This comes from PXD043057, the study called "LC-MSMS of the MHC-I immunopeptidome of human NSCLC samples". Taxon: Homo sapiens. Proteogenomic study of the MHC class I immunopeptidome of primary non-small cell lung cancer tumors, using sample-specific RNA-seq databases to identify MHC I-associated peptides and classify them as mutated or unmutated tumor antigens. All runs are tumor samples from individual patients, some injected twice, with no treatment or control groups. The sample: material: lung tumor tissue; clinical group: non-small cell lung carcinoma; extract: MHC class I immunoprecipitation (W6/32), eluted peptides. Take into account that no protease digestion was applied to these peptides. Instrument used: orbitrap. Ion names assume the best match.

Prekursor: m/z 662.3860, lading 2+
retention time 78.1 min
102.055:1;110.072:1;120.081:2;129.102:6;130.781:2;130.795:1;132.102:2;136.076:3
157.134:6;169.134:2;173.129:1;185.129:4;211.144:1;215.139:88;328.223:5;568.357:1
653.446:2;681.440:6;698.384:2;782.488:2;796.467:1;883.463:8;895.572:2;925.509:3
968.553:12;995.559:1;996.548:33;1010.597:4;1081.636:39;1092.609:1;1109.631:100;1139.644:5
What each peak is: 102.055 (imm. E); 157.134 (a2); 185.129 (b2); 211.144 (internal LP); 215.139 (y2); 328.223 (y3); 698.384 (b6); 782.488 (y7); 883.463 (b8); 895.572 (y8); 968.553 (a9); 996.548 (b9); 1010.597 (y9); 1081.636 (a10); 1092.609 (b10-NH3); 1109.631 (b10); 1139.644 (y10)
Ranking:
#1 ALEDLRQGLLPV	99%
Mods: none; Chemical formula: C59H102N16O18; Monoisotopic mass: 1322.7558 Da; Mass error: +1.2 ppm; Intensity explained: 90%; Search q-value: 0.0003; Protein's organism: Homo sapiens; Precursor neutral mass: 1322.757 Da; Order not fixed by the main ion series: A1-L2, Q7-G8, P11-V12